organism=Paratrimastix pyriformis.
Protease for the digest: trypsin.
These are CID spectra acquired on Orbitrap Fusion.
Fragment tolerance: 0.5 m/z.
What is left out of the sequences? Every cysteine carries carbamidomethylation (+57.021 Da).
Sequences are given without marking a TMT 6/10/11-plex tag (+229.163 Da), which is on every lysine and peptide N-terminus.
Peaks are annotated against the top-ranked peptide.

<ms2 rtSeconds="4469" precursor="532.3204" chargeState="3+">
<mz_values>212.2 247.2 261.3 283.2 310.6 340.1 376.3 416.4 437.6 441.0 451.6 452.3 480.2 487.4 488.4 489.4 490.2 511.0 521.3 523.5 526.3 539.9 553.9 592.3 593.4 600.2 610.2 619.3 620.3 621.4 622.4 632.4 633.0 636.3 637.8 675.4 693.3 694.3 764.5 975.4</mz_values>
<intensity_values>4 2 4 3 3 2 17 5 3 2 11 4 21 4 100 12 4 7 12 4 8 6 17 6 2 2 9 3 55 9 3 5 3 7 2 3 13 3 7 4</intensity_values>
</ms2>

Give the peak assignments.
488.4  y7^2+
620.3  b4
480.2  b8^2+
376.3  y1
553.9  b9^2+
693.3  y4
521.3  b3
451.6  b7^2+
621.4  b4 isotope
610.2  b10^2+
526.3  precursor-H2O^3+
636.3  y3
764.5  y5
416.4  b6^2+
261.3  b3^2+
975.4  y7
310.6  b4^2+
675.4  y4-H2O
694.3  y4 isotope
619.3  y3-NH3

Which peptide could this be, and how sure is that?
GPHVPNAGFIK (99%)